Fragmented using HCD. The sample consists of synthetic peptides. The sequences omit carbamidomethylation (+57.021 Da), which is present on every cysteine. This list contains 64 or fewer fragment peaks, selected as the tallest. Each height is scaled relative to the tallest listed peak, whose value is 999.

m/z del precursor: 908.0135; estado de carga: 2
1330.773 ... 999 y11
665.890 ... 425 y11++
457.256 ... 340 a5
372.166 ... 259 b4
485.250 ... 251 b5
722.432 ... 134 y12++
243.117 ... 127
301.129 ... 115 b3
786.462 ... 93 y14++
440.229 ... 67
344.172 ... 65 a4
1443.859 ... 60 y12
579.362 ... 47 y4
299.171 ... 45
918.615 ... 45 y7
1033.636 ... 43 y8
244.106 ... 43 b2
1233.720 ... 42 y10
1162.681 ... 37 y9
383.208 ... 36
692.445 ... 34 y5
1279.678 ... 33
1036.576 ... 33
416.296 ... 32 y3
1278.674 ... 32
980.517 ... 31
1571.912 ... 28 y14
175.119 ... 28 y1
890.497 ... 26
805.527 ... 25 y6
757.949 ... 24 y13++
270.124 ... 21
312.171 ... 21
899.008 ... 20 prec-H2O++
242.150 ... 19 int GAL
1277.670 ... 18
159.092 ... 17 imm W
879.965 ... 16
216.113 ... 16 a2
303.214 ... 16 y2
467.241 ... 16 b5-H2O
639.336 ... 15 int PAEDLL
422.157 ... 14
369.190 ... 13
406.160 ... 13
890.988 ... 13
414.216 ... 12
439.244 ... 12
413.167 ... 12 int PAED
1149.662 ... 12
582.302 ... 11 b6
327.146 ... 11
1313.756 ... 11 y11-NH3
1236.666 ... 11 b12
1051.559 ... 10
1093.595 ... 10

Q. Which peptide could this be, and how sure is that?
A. GWGALPAEDLLLYLKR
Match probability: 99%
Runners-up: -

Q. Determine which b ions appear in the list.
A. b2, b3, b4, b5, b6 and b12.

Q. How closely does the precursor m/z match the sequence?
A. The computed m/z is 908.0118; the error is therefore +1.9 ppm.

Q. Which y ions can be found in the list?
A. y1, y2, y3, y4, y5, y6, y7, y8, y9, y10, y11, y12, y13 and y14.

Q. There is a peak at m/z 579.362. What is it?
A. m/z 579.362 represents y4, namely the last 4 residues (YLKR), charge 1+.